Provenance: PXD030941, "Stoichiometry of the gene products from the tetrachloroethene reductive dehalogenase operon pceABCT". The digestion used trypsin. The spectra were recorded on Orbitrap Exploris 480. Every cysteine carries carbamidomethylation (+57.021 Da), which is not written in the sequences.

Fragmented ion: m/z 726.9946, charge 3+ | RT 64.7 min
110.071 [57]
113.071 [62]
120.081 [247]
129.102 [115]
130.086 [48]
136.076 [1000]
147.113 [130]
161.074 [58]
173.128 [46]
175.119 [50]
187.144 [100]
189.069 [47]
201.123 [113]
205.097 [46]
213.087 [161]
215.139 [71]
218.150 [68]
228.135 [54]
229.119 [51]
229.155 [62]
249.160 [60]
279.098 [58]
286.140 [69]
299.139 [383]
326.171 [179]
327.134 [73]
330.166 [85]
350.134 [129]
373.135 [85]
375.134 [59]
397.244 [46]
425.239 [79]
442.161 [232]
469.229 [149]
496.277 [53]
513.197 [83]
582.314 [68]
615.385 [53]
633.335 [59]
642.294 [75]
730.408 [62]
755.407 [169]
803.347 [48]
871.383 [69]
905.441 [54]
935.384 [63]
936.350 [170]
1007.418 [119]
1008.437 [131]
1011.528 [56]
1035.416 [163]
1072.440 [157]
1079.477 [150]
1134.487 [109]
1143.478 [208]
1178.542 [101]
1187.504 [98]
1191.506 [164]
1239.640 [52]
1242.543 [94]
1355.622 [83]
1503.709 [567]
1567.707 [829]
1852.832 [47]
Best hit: YYDAVPDIVAHYM[+15.9949]DEYAK
Confidence: 99%
Modified residues: oxidation on M13
Chemical formula: C100H139N21O32S
Error: +0.2 ppm
Matched intensity: 67%
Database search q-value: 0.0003
Neutral mass: 2177.962 Da
Interpreted peaks:
- 136.076: Imm-Y
- 1567.707: y13
- 1503.709: y13-CH4SO
- 299.139: a2
- 442.161: b3
- 1143.478: y9
- 326.171: internal PDI
- 213.087: internal PD
- 1072.440: y8
- 1079.477: y9-CH4SO
- 1008.437: y8-CH4SO
- 147.113: y1
- 350.134: internal YDA
- 129.102: y1-H2O
- 201.123: y2-NH3
- 1178.542: y10-CH4SO
- 1242.543: y10
- 513.197: b4
- 1355.622: y11
- 425.239: internal VPDI
- 327.134: b2
- 286.140: internal DAV
- 871.383: y7-CH4SO
- 218.150: y2
- 935.384: y7
- 633.335: internal PDIVAH
- 279.098: internal YD
- 110.071: Imm-H
- 496.277: internal PDIVA
- 229.119: internal DI
- 130.086: y1-NH3
- 1852.832: y16